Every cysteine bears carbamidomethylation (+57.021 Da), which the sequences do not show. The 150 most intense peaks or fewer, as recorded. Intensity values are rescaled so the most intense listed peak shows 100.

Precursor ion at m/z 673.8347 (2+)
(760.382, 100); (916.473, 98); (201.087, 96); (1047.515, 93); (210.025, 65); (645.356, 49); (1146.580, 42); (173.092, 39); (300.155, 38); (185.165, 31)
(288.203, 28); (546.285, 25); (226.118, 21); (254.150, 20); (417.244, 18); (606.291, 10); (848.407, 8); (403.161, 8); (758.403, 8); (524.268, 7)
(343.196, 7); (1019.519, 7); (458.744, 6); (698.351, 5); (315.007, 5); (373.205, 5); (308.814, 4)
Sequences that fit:
1) AEVMK(+27.99)DVEELR	90%
Molecular formula: C56H95N15O21S; Calculated mass: 1345.6548 Da; Error: +0.1 ppm; Matched intensity: 76%; Backbone bonds with an ion: 8 of 10; Precursor neutral mass: 1345.655 Da; Stretches of unproven order: A1-E2, L10-R11
Fragment annotation: a2 at 173.092, b2 at 201.087, y2 at 288.203, b3 at 300.155, int MK(+27.99)D at 403.161, y3 at 417.244, y7++ at 458.744, y4 at 546.285, y5 at 645.356, y6 at 760.382, y7 at 916.473, y8 at 1047.515, y9 at 1146.580

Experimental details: Species of origin: Salmo salar. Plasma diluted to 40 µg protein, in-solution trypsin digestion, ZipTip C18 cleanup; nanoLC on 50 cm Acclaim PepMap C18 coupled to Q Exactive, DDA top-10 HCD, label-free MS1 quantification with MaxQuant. The proteins were cleaved with trypsin. The peptides were measured on Q Exactive.